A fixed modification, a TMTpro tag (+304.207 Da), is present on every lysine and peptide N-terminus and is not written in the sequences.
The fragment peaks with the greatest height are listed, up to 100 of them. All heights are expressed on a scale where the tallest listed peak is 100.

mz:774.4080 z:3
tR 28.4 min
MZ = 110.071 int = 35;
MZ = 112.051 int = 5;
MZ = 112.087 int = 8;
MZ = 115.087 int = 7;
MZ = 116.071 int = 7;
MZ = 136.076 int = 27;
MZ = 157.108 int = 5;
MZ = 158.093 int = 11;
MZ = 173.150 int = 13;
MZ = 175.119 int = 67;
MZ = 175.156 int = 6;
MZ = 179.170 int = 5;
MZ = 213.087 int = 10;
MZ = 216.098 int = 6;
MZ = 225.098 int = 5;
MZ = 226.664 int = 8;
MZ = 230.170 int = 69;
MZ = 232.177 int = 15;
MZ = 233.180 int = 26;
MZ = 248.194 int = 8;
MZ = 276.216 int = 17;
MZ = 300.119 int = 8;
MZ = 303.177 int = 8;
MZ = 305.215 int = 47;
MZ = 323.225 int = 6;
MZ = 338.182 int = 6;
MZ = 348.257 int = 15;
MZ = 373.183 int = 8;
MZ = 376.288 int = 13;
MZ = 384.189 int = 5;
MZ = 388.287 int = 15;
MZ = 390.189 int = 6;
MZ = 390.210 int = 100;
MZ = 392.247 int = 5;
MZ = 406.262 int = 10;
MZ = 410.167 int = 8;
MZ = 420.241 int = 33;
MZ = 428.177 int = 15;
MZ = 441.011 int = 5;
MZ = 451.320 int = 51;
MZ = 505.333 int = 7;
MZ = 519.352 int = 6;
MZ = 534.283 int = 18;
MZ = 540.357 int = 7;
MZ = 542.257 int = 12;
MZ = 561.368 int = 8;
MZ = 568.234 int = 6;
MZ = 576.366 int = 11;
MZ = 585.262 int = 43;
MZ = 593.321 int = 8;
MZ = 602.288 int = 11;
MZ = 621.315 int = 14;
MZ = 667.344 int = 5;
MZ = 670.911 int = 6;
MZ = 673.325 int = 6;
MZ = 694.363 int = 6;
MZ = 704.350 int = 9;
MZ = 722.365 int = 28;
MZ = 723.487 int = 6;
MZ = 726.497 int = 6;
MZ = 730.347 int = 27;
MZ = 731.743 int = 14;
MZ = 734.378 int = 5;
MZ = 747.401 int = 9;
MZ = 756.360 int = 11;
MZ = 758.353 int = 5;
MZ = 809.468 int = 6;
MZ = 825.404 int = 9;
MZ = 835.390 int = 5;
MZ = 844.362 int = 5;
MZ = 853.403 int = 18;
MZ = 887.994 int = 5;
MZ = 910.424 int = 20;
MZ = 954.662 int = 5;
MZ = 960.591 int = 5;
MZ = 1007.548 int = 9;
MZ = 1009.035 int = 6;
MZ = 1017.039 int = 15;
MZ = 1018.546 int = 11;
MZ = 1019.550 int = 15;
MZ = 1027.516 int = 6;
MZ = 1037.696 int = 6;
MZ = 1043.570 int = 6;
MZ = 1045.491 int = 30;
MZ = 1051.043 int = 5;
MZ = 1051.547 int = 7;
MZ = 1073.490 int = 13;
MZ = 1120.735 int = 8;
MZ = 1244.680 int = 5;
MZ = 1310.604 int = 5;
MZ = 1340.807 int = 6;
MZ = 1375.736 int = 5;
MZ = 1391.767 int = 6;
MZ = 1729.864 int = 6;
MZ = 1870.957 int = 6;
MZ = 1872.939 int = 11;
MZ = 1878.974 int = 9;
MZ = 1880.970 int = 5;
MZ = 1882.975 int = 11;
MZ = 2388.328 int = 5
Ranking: {"DNSTMGYM(ox)M(ox)AKK": "99%"}
PTMs: oxidation on M8 and oxidation on M9 | Calculated monoisotopic mass: 2320.2047 Da | Explained intensity: 27% | Neutral mass: 2320.202 Da | Order taken from the database: A10-K11
Peak assignments:
451.320: y1
954.662: y3
420.241: b1
534.283: b2
621.315: b3
722.365: b4
853.403: b5
910.424: b6
1073.490: b7
1037.696: y4-CH4SO
704.350: b4-H2O
835.390: b5-H2O
392.247: a1
593.321: a3
694.363: a4
825.404: a5
1045.491: a7
136.076: imm(Y)
305.215: tag ion

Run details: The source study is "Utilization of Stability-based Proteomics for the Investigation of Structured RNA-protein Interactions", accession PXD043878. Source organism: Homo sapiens. The sample: strain: LNCaP; material: nuclear lysate. Peptides were generated by digestion with trypsin. Acquisition: HCD on Orbitrap Exploris 480.